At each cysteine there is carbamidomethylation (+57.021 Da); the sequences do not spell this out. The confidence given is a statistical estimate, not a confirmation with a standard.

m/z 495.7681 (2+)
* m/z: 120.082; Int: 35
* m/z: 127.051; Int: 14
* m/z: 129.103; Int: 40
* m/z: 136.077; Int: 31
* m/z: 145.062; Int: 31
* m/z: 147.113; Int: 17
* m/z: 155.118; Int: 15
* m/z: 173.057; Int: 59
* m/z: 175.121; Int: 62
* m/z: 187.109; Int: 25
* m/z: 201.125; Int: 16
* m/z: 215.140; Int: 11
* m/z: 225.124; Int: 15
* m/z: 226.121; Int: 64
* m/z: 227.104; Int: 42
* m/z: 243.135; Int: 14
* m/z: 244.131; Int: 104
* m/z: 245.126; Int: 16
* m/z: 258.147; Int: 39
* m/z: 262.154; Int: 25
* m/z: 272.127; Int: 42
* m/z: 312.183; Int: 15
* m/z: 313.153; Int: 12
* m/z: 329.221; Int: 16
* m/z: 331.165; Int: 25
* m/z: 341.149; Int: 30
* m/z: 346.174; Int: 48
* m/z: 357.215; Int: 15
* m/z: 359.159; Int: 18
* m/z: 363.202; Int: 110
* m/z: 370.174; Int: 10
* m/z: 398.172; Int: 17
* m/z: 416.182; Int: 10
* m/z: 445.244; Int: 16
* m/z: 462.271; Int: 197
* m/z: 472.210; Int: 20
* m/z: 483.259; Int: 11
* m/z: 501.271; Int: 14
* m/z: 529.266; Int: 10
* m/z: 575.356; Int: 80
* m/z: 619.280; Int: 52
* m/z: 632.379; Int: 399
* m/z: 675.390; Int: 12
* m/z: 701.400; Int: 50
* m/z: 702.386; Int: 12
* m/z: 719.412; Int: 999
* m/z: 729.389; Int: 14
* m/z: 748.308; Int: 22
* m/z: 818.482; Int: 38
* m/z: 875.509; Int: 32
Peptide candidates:
1) N[+0.9840]GVSGLVTSR (prob. 0.99)
PTMs: deamidation on N1
Monoisotopic mass: 989.5142 Da
Cleavages seen: 9 of 9
Observed mass: 989.522 Da
Assigned peaks: y7 at 719.412; y6 at 632.379; y4 at 462.271; y3 at 363.202; a3 at 244.131; y5 at 575.356; y1 at 175.121; b2 at 173.057; y7-H2O at 701.400; y3-NH3 at 346.174; b3 at 272.127; internal SGL at 258.147; y8 at 818.482; y9 at 875.509; a2 at 145.062; b4-H2O at 341.149; internal VS at 187.109; y2 at 262.154; a4 at 331.165; b4 at 359.159; b5-H2O at 398.172; y2-NH3 at 245.126; internal VT at 201.125; y4-NH3 at 445.244; internal VSGL at 357.215; b8 at 729.389; a6 at 501.271; y7-NH3 at 702.386; b5 at 416.182; b6 at 529.266

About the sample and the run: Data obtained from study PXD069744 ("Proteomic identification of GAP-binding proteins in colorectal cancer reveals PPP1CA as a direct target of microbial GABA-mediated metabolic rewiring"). The origin of the sample is Homo sapiens. Recorded for this sample: strain: RKO; material: cell lysate; health: colorectal cancer; treatment: vehicle (DMSO). Digest: trypsin. The instrument was Orbitrap Fusion Lumos, and the fragmentation method was HCD.